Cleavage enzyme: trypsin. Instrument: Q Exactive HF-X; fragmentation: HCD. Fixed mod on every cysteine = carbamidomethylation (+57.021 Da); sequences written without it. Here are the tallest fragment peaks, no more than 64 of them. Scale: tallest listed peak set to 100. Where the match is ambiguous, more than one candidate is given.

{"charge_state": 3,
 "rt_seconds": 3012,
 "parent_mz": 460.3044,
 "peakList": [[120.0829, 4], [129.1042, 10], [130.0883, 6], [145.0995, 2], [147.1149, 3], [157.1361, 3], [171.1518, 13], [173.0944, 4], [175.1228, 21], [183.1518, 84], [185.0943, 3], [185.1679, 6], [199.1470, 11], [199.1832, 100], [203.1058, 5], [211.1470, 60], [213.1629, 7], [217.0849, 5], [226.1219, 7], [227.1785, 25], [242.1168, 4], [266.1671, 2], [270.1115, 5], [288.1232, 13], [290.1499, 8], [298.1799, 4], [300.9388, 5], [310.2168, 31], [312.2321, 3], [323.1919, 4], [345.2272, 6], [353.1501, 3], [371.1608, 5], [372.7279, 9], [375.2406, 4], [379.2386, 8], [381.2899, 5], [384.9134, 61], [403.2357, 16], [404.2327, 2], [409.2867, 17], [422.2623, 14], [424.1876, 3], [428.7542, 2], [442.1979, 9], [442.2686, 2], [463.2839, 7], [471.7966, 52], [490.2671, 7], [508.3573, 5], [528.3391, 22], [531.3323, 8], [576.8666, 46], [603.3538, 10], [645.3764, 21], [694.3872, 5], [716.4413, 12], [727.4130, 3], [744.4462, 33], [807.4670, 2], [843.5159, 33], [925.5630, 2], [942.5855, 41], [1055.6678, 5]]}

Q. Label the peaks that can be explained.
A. 175.1228 (y1), 290.1499 (y2), 403.2357 (y3), 531.3323 (y4), 266.1671 (y4++), 645.3764 (y5), 323.1919 (y5++), 744.4462 (y6), 372.7279 (y6++), 843.5159 (y7), 422.2623 (y7++), 942.5855 (y8), 471.7966 (y8++), 1055.6678 (y9), 528.3391 (y9++), 576.8666 (y10++), 384.9134 (y10+++), 227.1785 (b2), 727.4130 (y6-NH3), 925.5630 (y8-NH3), 463.2839 (y8-NH3++), 199.1832 (a2), 171.1518 (internal VV-CO), 183.1518 (internal IP-CO), 185.1679 (internal IV-CO), 199.1470 (internal VV), 211.1470 (internal IP), 213.1629 (internal IV), 310.2168 (internal PIV), 312.2321 (internal IVV), 409.2867 (internal PIVV), 508.3573 (internal PIVVV)

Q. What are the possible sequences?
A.
* LIPIVVVNKIDR 99%